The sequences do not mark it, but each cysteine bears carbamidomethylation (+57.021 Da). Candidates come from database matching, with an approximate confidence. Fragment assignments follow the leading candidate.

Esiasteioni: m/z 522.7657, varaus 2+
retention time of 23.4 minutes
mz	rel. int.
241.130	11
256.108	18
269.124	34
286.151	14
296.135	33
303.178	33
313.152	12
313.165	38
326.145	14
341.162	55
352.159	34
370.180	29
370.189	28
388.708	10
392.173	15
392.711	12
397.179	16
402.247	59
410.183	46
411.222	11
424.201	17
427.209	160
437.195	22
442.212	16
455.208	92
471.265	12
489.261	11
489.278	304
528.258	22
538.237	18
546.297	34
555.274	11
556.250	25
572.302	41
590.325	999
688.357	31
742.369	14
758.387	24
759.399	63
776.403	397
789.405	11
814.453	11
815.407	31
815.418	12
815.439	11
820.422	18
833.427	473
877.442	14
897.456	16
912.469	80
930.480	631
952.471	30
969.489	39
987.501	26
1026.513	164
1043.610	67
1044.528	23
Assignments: y2 (303.178); y3 (402.247); y4 (489.278); y5 (590.325); y6 (776.403); y6²⁺ (388.708); y7 (833.427); y8 (930.480); y9 (987.501); b4 (269.124); b5 (455.208); b6 (556.250); y2-NH3 (286.151); y4-H2O (471.265); y6-H2O (758.387); y7-H2O (815.418); y8-H2O (912.469); y9-H2O (969.489); b5-H2O (437.195); b6-H2O (538.237); a4 (241.130); a5 (427.209); a6 (528.258); prec (1044.528); int(PGW) (341.162); int(PGWT) (442.212)
Rank 1: GGPGWTSVQR
Confidence: 99%
Mods: none; Chemical formula: C45H69N15O14; Calculated monoisotopic mass: 1043.5148 Da; Backbone bonds with an ion: 8 of 9; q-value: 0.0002; Protein: Acyl-CoA dehydrogenase (CCNA_01368, A0A0H3C7R5); Residues: 65-74; Precursor neutral mass: 1043.517 Da; Order not shown by the fragments: Q9-R10

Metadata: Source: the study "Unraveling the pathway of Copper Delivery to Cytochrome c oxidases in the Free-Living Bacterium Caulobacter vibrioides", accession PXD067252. This sample is of Caulobacter vibrioides NA1000 origin. The peptides result from digestion with trypsin. Spectra from timsTOF Pro.